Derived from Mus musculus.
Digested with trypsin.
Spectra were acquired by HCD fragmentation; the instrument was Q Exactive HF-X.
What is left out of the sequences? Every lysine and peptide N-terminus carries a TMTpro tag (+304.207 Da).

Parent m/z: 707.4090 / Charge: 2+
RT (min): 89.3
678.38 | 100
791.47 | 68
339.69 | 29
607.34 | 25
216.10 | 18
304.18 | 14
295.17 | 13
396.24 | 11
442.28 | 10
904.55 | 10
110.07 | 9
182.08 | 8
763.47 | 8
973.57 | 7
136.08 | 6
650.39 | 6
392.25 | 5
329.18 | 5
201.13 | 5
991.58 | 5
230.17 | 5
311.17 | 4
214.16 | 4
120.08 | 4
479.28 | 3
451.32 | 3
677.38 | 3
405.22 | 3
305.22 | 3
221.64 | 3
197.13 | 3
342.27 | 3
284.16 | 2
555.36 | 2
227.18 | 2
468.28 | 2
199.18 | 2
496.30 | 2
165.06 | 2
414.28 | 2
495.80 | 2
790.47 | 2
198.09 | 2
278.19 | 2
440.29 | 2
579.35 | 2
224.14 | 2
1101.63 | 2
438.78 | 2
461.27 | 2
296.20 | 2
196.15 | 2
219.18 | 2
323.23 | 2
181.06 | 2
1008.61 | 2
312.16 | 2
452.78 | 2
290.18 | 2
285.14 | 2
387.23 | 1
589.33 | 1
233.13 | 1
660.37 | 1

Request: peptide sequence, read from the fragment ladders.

The precursor at m/z 707.4090, charge 2+, has a neutral mass of 1412.803 Da.

b series read N-terminus first; origin at a proton (1.007):
b1 392.25: +391.24 = S with the terminal +304.21
b2 479.28: +87.03 = S
b3 607.34: +128.06 = Q
b4 678.38: +71.04 = A
b5 791.47: +113.09 = L/I
b6 904.55: +113.08 = L/I
b7 991.58: +87.03 = S
Gap between the last b ion and the whole peptide (MH+, less water): 404.22 = a stretch that the mass alone does not identify

These singly charged ions give only part of the sequence: SSQALLS<gap 404.22>. Mass does not tell L from I, so L stands for either.

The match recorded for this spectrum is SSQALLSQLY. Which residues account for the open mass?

404.22 = QLY (calculated 404.206)
Peptide mass: 1412.784 Da (calculated).

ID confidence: 99%
What each peak is: 136.08 (Imm-Y); 182.08 (y1); 198.09 (internal SQ-H2O); 199.18 (internal LL-CO); 201.13 (internal LS); 216.10 (internal SQ); 227.18 (internal LL); 295.17 (y2); 305.22 (whole tag); 311.17 (internal LSQ-H2O); 329.18 (internal LSQ); 392.25 (b1); 405.22 (y3-H2O); 461.27 (b2-H2O); 479.28 (b2); 579.35 (a3); 589.33 (b3-H2O); 607.34 (b3); 650.39 (a4); 660.37 (b4-H2O); 678.38 (b4); 763.47 (a5); 791.47 (b5); 904.55 (b6); 973.57 (b7-H2O); 991.58 (b7); 1101.63 (b8-H2O)